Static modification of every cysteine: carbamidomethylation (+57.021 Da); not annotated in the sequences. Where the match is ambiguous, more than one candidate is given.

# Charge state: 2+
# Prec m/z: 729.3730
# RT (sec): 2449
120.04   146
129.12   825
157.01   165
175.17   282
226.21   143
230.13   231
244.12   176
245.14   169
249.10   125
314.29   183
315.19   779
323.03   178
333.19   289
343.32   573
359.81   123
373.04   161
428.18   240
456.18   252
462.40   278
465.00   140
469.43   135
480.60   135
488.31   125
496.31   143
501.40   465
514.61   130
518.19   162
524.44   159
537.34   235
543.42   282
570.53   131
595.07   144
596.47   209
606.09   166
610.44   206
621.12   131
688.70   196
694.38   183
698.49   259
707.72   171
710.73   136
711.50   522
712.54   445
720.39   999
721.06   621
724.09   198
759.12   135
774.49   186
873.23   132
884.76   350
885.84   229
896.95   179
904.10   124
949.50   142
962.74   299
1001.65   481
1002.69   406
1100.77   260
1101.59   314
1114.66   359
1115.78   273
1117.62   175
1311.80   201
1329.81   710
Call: KTQSESVQTFFR, probability 0.99
Mods: none
Formula: C64H100N18O21
Precursor mass error: +0.3 ppm
Matched intensity: 24%
Backbone bonds with an ion: 8 of 11
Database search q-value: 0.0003
Species: Methylorubrum extorquens
Residues whose order the peaks leave open: S4-E5, S6-V7
Fragment matches: {"720.39": "p-H2O 2+", "1329.81": "y11", "884.76": "y7", "175.17": "y1", "1100.77": "y9", "698.49": "y5", "428.18": "b4-NH3", "230.13": "b2", "885.84": "y7 13C", "1311.80": "y11-H2O", "120.04": "imm F", "469.43": "y3", "570.53": "y4"}

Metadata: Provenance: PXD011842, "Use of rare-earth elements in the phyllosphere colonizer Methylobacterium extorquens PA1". Sample source (organism): Methylorubrum extorquens PA1. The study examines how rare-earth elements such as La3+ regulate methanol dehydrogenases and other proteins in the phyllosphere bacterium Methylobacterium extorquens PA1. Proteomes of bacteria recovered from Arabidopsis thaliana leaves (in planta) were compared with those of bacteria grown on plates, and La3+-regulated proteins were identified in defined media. Sample conditions: strain: PA1; material: bacterial cells. Proteolysis: trypsin. Note that the data were acquired on Orbitrap Fusion with HCD fragmentation. Fragment tolerance: 0.5 m/z.